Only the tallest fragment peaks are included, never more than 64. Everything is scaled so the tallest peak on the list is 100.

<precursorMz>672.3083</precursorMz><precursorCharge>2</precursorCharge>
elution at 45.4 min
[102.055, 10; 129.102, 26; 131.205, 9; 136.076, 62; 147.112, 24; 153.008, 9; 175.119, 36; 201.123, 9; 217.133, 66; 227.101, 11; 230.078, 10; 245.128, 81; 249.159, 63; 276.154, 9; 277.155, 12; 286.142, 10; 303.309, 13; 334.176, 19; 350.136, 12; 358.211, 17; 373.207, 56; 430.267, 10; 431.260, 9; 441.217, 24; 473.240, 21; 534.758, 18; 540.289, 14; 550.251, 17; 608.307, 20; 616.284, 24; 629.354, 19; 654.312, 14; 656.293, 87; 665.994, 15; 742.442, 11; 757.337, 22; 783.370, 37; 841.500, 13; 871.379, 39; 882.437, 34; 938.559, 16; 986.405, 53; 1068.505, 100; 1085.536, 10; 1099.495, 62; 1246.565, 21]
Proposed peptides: {"PFLDNTPSHC(+57.02)R": "99%"}
Modified residues: carbamidomethylation on C10 | Precursor mass error: -5.0 ppm | Intensity explained: 43% | Bonds covered: 7 of 10 | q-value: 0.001
Fragment annotation:
175.119 → y1
656.293 → y5
757.337 → y6
871.379 → y7
986.405 → y8
1099.495 → y9
550.251 → y9++
1246.565 → y10
245.128 → b2
358.211 → b3
473.240 → b4
217.133 → a2
230.078 → internal-DN
286.142 → internal-TPS

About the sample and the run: Enzymatic digestion was performed using trypsin. The method of fragmentation was HCD.